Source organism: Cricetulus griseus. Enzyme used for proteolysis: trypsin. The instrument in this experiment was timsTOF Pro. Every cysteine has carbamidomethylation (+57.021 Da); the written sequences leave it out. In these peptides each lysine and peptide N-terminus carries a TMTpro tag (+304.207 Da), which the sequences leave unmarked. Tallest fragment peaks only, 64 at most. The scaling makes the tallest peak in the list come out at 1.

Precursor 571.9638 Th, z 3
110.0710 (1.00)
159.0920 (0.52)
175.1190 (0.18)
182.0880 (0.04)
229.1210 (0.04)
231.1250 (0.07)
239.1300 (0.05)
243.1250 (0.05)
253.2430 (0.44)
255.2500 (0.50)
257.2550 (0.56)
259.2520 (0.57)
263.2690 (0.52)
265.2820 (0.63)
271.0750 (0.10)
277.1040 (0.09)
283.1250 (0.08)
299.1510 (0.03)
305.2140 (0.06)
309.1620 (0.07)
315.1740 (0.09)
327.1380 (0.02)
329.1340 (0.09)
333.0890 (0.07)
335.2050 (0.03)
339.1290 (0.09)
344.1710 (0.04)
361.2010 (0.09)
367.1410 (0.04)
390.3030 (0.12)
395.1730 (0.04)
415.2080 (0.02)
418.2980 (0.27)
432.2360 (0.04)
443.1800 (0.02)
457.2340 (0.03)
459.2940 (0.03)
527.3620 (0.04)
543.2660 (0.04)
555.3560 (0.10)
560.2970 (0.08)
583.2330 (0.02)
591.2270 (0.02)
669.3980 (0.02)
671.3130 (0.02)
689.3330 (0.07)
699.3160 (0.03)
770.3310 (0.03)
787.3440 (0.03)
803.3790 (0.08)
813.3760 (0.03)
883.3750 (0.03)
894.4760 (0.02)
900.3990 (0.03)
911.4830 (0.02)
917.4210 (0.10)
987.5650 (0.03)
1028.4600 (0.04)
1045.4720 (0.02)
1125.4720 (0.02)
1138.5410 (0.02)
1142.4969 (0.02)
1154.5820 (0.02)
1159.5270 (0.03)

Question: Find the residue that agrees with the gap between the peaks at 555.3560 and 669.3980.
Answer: The spacing comes out at 114.0420. That corresponds to asparagine (N), residue mass 114.0429.

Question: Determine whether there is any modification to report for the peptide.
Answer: Nope.

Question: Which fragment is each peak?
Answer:
m/z 175.1190: y1 +R
m/z 361.2010: y2 +W
m/z 432.2360: y3 +A
m/z 560.2970: y4 +Q
m/z 689.3330: y5 +E
m/z 803.3790: y6 +N
m/z 917.4210: y7 +N
m/z 1045.4720: y8 +Q
m/z 1159.5270: y9 +N
m/z 418.2980: b1 +I
m/z 555.3560: b2 +H
m/z 669.3980: b3 +N
m/z 335.2050: b3++
m/z 1154.5820: b7
m/z 344.1710: y2-NH3
m/z 415.2080: y3-NH3
m/z 543.2660: y4-NH3
m/z 671.3130: y5-H2O
m/z 900.3990: y7-NH3
m/z 1028.4600: y8-NH3
m/z 1142.4969: y9-NH3
m/z 894.4760: b5-NH3
m/z 390.3030: a1
m/z 527.3620: a2
m/z 110.0710: immonium H
m/z 159.0920: immonium W
m/z 305.2140: intact tag

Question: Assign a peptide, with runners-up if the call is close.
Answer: IHNQNNEQAWR
Assignment confidence: 0.99